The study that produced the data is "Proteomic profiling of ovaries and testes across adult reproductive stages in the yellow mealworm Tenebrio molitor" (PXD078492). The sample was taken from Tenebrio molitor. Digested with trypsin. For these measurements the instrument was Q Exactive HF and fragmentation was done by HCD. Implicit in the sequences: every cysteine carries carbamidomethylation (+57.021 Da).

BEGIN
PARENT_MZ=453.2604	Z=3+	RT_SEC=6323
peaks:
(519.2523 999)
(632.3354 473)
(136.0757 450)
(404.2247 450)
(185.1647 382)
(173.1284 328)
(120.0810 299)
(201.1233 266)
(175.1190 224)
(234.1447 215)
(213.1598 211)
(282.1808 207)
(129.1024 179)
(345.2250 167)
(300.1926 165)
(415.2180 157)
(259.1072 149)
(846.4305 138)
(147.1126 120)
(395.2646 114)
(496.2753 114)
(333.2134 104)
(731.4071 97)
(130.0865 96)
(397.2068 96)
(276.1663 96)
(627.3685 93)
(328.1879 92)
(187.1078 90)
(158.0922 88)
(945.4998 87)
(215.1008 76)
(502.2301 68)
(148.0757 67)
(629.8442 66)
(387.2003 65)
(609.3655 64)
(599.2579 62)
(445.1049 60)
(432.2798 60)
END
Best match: LVSIVDVIDQTR
How sure: 0.99
Alternative assignments: none in contention
Modifications: none
Elemental formula: C59H104N16O20
Share of listed intensity explained: 69%
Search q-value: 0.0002
Organism: Tenebrio molitor
Explained peaks: y1-NH3 = 158.0922; int SI-CO = 173.1284; y1 = 175.1190; a2 = 185.1647; int VS = 187.1078; int SI = 201.1233; b2 = 213.1598; int VD = 215.1008; y2 = 276.1663; b3-H2O = 282.1808; b3 = 300.1926; int IVD = 328.1879; y3-NH3 = 387.2003; b4-H2O = 395.2646; y3 = 404.2247; int SIVD = 415.2180; y4-NH3 = 502.2301; y4 = 519.2523; b6-H2O = 609.3655; b6 = 627.3685; y5 = 632.3354; y6 = 731.4071; y7 = 846.4305; y8 = 945.4998